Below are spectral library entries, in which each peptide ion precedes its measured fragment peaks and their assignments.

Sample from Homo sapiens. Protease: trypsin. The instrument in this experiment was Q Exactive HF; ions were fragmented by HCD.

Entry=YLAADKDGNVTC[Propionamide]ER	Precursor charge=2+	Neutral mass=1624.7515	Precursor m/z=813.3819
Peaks
126.056=0.069
129.102=0.442
130.065=0.032
130.086=0.041
135.779=0.030
136.075=0.534 "immonium Y"
136.085=0.038
138.055=0.251
139.926=0.034
144.066=0.038
147.113=0.067
159.076=0.034 "int AD-CO"
168.066=0.052
168.465=0.032
171.077=0.038
175.119=0.298 "y1+"
185.165=0.079
186.076=0.048
187.071=0.050 "int AD"
202.082=0.063
204.087=0.205
205.593=0.036
213.159=0.079
226.119=0.062
227.682=0.046
244.129=0.062 "int DK"
249.159=0.961 "a2+"
277.153=0.630 "b2+"
317.649=0.048
348.191=0.440 "b3+"
374.203=0.068
419.226=0.090 "b4+"
478.206=0.106 "y3+"
534.259=0.058 "b5+"
546.758=0.266 "y9++"
579.257=0.287 "y4+"
584.855=0.049
604.272=0.190 "y10++"
614.297=0.049
639.789=0.061 "y11++"
640.293=0.238
675.308=0.595 "y12++"
687.288=0.063
705.425=0.204
731.853=0.253 "y13++"
733.241=1.000
755.897=0.088
759.346=0.112
792.367=0.081 "y6+"
804.377=0.189 "precursor-H2O++"
804.866=0.204 "precursor-NH3++"
849.384=0.840 "y7+"
922.486=0.068
964.412=0.743 "y8+"
1092.499=0.507 "y9+"
1093.516=0.288
1182.578=0.079
1207.538=0.450 "y10+"
1234.603=0.081
1278.583=0.386 "y11+"
1339.606=0.077
1349.604=0.565 "y12+"
Estimated probability: 99%

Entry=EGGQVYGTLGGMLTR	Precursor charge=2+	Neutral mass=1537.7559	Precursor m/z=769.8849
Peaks
118.720=0.020
118.730=0.051
118.841=0.029
129.066=0.025
129.102=0.026
130.065=0.029
136.075=0.110 "immonium Y"
147.112=0.025
159.092=0.051
169.060=0.086 "b2-H2O+"
173.128=0.023
175.119=0.106 "y1+"
183.113=0.033
186.087=0.225 "int GQ"
187.071=0.070 "b2+"
198.087=0.075
200.139=0.028
226.082=0.026 "b3-H2O+"
226.155=0.033
229.118=0.026
240.133=0.059
243.108=0.325 "int GGQ"
243.133=0.014
244.091=0.014 "b3+"
261.119=0.067
272.170=0.079
276.166=0.047 "y2+"
297.155=0.035
314.180=0.014
326.145=0.047
334.140=0.030
342.176=0.033 "int GGQV"
344.155=0.029 "a4+"
354.140=0.367 "b4-H2O+"
372.150=0.245 "b4+"
389.251=0.051 "y3+"
408.187=0.102
425.212=0.083
426.197=0.080
436.181=0.036
443.223=0.075 "a5+"
453.208=0.164 "b5-H2O+"
454.197=0.052
471.219=0.091 "b5+"
535.213=0.013
577.311=0.061 "y5+"
589.260=0.034
605.286=0.029
616.274=0.024 "b6-H2O+"
634.334=0.305 "y6+"
742.342=0.035
747.418=0.161 "y7+"
779.067=0.029
848.462=0.133 "y8+"
887.471=0.059 "y9-H2O+"
888.463=0.029 "y9-NH3+"
905.485=0.731 "y9+"
952.484=0.061
994.506=0.015
1050.528=0.048 "y10-H2O+"
1051.532=0.049 "y10-H2O+ isotope"
1068.548=1.000 "y10+"
1068.752=0.015
1167.616=0.261 "y11+"
Estimated probability: 99%